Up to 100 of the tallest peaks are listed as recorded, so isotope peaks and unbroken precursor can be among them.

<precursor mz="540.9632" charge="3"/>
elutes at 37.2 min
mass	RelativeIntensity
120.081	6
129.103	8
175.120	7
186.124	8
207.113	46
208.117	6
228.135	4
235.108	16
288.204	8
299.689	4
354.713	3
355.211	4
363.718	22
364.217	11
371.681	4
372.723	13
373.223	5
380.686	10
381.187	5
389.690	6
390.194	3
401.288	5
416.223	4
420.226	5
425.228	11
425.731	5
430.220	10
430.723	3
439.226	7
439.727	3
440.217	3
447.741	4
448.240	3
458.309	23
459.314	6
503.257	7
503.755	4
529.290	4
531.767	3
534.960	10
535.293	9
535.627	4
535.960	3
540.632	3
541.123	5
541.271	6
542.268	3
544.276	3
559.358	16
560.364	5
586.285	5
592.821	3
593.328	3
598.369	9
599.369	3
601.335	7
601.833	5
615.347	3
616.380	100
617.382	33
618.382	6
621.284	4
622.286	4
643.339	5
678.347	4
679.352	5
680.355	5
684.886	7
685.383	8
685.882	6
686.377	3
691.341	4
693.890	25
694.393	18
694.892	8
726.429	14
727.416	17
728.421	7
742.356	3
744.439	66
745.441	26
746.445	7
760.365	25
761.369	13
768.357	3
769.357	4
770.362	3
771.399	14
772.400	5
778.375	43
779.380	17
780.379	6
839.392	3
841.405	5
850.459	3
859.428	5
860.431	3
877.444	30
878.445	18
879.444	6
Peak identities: 175.120 -> y1, 288.204 -> y2, 401.288 -> y3, 458.309 -> y4, 559.358 -> y5, 616.380 -> y6, 744.439 -> y7, 372.723 -> y7++, 601.335 -> y12++, 693.890 -> y14++, 235.108 -> b2, 420.226 -> b4, 691.341 -> b7, 778.375 -> b8, 389.690 -> b8++, 877.444 -> b9, 439.226 -> b9++, 503.257 -> b10++, 531.767 -> b11++, 598.369 -> y6-H2O, 299.689 -> y6-H2O++, 726.429 -> y7-H2O, 727.416 -> y7-NH3, 363.718 -> y7-H2O++, 592.821 -> y12-NH3++, 684.886 -> y14-H2O++, 685.383 -> y14-NH3++, 760.365 -> b8-H2O, 380.686 -> b8-H2O++, 859.428 -> b9-H2O, 430.220 -> b9-H2O++, 207.113 -> a2, 534.960 -> precursor-H2O+++, 186.124 -> int(GK), 228.135 -> int(VQ), 586.285 -> int(PSSSVQ), 120.081 -> immonium F, 208.117 -> a2 iso1, 364.217 -> y7-H2O++ iso1, 373.223 -> y7++ iso1, 381.187 -> b8-H2O++ iso1, 390.194 -> b8++ iso1, 430.723 -> b9-H2O++ iso1, 439.727 -> b9++ iso1, 459.314 -> y4 iso1, 503.755 -> b10++ iso1, 535.293 -> precursor-H2O+++ iso1, 535.627 -> precursor-H2O+++ iso2, 535.960 -> precursor-H2O+++ iso3, 560.364 -> y5 iso1, 593.328 -> y12-NH3++ iso1, 599.369 -> y6-H2O iso1, 601.833 -> y12++ iso1, 617.382 -> y6 iso1, 618.382 -> y6 iso2, 685.882 -> y14-NH3++ iso1, 694.393 -> y14++ iso1, 694.892 -> y14++ iso2, 728.421 -> y7-NH3 iso1, 745.441 -> y7 iso1, 746.445 -> y7 iso2, 761.369 -> b8-H2O iso1, 779.380 -> b8 iso1, 780.379 -> b8 iso2, 860.431 -> b9-H2O iso1, 878.445 -> b9 iso1, 879.444 -> b9 iso2
Leading candidate: SFGKPSSSVQGTGLIR - 0.99
Modifications: none | Formula: C70H117N21O23 | Error: +2.9 ppm | Bonds covered: 11 of 15 | Organism: Homo sapiens | Residues the ladder does not order: S1-F2, G3-K4, P5-S7

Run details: Sampled organism(s): Homo sapiens. Fragmentation used: HCD.